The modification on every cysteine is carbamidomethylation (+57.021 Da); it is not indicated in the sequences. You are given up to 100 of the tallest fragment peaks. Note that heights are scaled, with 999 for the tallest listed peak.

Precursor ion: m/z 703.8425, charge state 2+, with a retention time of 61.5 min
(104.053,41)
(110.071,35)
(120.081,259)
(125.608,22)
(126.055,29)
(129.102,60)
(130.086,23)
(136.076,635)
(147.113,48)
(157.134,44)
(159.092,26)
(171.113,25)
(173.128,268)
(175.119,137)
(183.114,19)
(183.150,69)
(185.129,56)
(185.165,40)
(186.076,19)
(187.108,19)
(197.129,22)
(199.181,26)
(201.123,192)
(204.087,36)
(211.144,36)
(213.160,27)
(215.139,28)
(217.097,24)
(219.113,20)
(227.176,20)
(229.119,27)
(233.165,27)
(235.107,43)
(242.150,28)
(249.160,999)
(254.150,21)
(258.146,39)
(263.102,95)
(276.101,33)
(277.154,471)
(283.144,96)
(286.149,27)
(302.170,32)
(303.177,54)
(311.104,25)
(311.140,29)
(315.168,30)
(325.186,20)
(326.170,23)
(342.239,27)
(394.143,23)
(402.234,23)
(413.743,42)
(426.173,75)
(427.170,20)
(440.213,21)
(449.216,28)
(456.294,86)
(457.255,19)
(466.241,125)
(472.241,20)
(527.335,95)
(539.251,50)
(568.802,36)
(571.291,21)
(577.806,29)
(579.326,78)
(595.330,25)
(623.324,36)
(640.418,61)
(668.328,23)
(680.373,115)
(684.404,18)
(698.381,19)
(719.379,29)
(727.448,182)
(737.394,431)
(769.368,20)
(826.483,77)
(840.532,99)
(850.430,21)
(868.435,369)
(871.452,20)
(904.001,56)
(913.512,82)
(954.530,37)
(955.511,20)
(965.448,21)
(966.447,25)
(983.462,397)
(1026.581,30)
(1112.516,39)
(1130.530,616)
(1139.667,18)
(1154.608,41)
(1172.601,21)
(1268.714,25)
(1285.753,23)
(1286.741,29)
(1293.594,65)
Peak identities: 104.053 (immonium M), 120.081 (immonium F), 136.076 (immonium Y), 175.119 (y(1)), 197.129 (internal TL-H2O), 215.139 (internal TL), 235.107 (internal FD-CO), 249.160 (a(2)), 263.102 (internal FD), 277.154 (b(2)), 283.144 (internal YF-CO), 286.149 (y(2)-NH3), 303.177 (y(2)), 311.140 (internal YF), 394.143 (internal FDM), 449.216 (y(3)-NH3), 466.241 (y(3)), 539.251 (b(4)), 579.326 (y(4)), 680.373 (y(5)), 719.379 (y(6)-H2O), 737.394 (y(6)), 850.430 (y(7)-H2O), 868.435 (y(7)), 965.448 (y(8)-H2O), 966.447 (y(8)-H2O iso1), 983.462 (y(8)), 1112.516 (y(9)-H2O), 1130.530 (y(9)), 1293.594 (y(10))
Peptide: LYFDMGTLYQR, 99%
Elemental formula: C65H95N15O18S
Precursor mass error: +0.3 ppm
Bond coverage: 10 of 10
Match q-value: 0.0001
Source protein: GST N-terminal domain-containing protein (PSYICH_LOCUS7967, A0A9P0CZ38)
Residues: 100-110
Measured neutral mass: 1405.670 Da

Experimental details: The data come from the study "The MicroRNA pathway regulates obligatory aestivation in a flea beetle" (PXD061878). In terms of species, the sample is from Psylliodes chrysocephalus. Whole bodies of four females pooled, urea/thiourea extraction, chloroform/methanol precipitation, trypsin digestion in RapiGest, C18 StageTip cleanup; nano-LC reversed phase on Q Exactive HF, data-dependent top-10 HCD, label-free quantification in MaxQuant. Sample conditions: material: whole body, adult females (pool of 4). The protease here was trypsin. The peptide ions were fragmented by HCD.